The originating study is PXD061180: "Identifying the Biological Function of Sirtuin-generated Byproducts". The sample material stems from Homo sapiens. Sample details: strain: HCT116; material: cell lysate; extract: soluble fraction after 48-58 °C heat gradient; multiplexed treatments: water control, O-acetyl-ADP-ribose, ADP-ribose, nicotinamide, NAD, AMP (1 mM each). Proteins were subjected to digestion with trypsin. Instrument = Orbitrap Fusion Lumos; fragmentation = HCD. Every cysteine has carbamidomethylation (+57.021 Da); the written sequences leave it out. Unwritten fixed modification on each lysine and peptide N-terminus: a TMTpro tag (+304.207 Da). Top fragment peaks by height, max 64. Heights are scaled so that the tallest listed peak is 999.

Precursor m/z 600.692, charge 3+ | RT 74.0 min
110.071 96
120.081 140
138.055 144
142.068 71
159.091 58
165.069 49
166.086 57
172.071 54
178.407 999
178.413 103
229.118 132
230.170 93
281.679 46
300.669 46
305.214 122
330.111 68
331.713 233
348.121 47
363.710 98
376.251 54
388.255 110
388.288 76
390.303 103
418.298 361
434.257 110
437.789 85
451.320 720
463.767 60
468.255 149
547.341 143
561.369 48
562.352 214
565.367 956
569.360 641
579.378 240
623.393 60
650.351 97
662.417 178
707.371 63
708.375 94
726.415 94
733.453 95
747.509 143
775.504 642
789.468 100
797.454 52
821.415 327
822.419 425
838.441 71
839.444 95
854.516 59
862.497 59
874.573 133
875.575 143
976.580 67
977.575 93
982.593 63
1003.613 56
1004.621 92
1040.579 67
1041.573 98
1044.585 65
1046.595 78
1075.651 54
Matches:
1) LFPIVEAM[Oxidation]QK - near certain
Modified residues: oxidation on M8 | Calculated mass: 1799.0512 Da | Matched intensity: 48% | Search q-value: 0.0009 | Protein: Xyloside xylosyltransferase 1 (XXYLT1, Q8NBI6) | Protein positions: 181-190 | Protein's organism: Homo sapiens | Observed mass: 1799.054 Da | Order not fixed by the main ion series: none
Peak annotations:
120.081 imm F
281.679 y2-17(2+)
305.214 cleaved tag
330.111 internal EAM[Oxidation]-18
331.713 y3-64(2+)
348.121 internal EAM[Oxidation]
363.710 y3(2+)
390.303 a1
418.298 b1
451.320 y1
561.369 y2-18
562.352 y2-17
565.367 b2
579.378 y2
662.417 b3
726.415 y3
733.453 y4-64
747.509 a4
775.504 b4
797.454 y4
862.497 y5-64
874.573 b5
875.575 b5 isotope
1003.613 b6